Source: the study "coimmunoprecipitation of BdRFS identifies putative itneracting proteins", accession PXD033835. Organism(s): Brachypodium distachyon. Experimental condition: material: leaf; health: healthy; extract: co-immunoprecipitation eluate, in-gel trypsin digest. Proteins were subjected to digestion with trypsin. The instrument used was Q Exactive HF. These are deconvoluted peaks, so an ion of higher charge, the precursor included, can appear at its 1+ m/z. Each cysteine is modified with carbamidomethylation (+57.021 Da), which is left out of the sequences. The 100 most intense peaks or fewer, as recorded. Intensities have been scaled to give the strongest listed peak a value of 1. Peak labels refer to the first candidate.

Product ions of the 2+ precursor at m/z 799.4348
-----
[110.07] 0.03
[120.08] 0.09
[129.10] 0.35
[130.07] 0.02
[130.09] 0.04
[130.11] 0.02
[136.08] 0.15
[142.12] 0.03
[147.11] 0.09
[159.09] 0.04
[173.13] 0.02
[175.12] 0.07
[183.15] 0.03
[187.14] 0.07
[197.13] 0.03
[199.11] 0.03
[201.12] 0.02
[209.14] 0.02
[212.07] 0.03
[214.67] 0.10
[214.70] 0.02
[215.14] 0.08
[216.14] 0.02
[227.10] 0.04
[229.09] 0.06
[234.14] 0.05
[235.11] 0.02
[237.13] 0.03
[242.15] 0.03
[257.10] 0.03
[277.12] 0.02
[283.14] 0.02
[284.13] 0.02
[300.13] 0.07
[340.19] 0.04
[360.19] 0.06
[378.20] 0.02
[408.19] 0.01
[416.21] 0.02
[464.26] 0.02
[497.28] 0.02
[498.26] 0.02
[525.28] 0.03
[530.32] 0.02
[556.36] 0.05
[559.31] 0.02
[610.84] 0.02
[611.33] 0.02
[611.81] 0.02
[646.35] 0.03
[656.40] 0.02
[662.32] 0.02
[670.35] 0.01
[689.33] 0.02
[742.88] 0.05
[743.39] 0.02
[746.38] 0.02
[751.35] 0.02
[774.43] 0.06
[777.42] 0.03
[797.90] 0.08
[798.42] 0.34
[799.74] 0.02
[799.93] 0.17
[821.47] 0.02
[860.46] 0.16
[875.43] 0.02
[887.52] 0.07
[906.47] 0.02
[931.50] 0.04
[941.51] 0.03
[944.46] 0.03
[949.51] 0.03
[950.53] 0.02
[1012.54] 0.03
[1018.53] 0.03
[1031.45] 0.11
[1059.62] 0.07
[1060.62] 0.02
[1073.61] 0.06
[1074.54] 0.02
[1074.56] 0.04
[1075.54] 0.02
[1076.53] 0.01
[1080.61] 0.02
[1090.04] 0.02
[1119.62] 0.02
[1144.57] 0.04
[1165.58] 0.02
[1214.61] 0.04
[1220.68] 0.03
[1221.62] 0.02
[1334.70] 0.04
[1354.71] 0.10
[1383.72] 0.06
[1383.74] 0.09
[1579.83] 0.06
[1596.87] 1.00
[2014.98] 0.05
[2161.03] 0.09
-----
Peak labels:
y1 +K 147.11
y5 646.35
y6 +K 774.43
y7 +I 887.52
y8 +W 1073.61
y9 +F 1220.68
y9^2+ 610.84
y10 +Y 1383.72
y11^2+ +T 742.88
b2 +IT 215.14
b3 +Y 378.20
b4 +F 525.28
y1-H2O 129.10
y1-NH3 130.09
b2-H2O 197.13
b3-H2O 360.19
a2 187.14
a4 497.28
Imm-F 120.08
Imm-Y 136.08
Imm-W 159.09
y1-H2O 13C 130.11
Possible peptides:
1. ITYFWIKEQLEK (prob. 99%)
Modifications: none; Precursor mass error: -0.1 ppm; Explained intensity: 26%; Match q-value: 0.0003; Order not shown by the fragments: E8-E11